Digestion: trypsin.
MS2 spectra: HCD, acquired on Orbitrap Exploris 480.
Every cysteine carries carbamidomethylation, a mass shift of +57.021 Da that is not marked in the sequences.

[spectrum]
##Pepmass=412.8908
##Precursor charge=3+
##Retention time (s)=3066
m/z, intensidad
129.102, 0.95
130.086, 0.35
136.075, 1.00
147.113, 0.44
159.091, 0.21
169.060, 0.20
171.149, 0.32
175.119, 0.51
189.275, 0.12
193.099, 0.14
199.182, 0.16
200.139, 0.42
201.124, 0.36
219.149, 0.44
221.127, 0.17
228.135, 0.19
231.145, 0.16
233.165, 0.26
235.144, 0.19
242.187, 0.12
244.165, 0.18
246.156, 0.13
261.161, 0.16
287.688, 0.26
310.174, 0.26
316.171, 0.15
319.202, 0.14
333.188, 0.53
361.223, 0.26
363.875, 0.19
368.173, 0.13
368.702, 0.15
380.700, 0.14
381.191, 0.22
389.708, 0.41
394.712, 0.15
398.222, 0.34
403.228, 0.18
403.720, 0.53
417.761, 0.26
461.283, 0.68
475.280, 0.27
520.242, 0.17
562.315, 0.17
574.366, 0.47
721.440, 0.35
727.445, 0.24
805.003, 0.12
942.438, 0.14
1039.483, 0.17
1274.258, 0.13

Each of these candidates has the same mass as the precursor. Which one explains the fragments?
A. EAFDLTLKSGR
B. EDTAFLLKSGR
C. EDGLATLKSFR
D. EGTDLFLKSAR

Selected: D, EGTDLFLKSAR.

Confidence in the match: almost certain, 99%
Peak annotations:
mz,ion
175.119,y1
246.156,y2
333.188,y3
461.283,y4
231.145,y4 2+
574.366,y5
287.688,y5 2+
721.440,y6
361.223,y6 2+
417.761,y7 2+
475.280,y8 2+
169.060,b2-H2O